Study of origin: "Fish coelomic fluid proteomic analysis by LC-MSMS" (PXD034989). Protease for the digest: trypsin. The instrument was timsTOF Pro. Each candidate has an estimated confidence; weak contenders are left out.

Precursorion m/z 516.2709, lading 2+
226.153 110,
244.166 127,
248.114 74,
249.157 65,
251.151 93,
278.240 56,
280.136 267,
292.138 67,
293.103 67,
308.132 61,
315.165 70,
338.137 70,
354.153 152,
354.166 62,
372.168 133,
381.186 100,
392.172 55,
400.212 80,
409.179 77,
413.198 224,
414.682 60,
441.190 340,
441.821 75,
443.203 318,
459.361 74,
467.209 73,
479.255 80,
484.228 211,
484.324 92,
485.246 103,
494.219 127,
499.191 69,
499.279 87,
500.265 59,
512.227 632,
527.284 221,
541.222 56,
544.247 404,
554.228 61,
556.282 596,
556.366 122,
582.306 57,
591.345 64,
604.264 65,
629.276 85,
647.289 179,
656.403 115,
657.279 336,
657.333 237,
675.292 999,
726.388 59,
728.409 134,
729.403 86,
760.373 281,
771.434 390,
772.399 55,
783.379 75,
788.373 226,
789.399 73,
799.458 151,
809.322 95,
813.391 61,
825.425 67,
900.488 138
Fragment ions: y2 +PK = 244.166; y5 +AYI = 591.345; y6 +H = 728.409; y8 +TA = 900.488; b4 = 441.190; b5 +A = 512.227; b6 +Y = 675.292; b7 +I = 788.373; y2-H2O = 226.153; b5-H2O = 494.219; b6-H2O = 657.279; a4 = 413.198; int(HAY) = 372.168; int(TAHA) = 381.186; int(AHAY) = 443.203; int(HAYI) = 485.246
Ranked matches:
1. MTAHAYIPK: high, 99%
PTMs: none; Calculated mass: 1030.5270 Da; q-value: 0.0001; Residues whose order the peaks leave open: T2-A3, P8-K9